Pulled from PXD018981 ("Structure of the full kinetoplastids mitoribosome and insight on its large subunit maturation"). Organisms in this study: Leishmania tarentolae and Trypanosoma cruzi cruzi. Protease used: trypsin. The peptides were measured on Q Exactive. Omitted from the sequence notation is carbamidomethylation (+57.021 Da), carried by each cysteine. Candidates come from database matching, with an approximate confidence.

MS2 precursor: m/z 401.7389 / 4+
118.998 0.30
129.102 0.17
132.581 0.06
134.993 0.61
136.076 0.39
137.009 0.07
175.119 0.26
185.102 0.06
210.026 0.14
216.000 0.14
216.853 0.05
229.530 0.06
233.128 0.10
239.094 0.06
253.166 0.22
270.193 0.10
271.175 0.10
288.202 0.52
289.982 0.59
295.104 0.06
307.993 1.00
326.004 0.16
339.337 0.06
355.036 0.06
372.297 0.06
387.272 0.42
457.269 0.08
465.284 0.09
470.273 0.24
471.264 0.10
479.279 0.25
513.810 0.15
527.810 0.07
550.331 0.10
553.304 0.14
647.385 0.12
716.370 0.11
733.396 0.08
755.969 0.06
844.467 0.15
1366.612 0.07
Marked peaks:
175.119 y1 +R
288.202 y2 +L
387.272 y3 +V
550.331 y4 +Y
647.385 y5 +P
270.193 b2 +LR
553.304 b5 +PAD
716.370 b6 +Y
844.467 b7 +K
479.279 b8++ +I
527.810 b9++ +P
271.175 y2-NH3
253.166 b2-NH3
470.273 b8-H2O++
136.076 Y immonium
First choice: LRPADYKIPYVLR
P(correct): 99%
Modified residues: none | Calculated mass: 1602.9246 Da | Mass error: +1.2 ppm | Share of listed intensity explained: 42% | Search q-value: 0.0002 | Observed mass: 1602.926 Da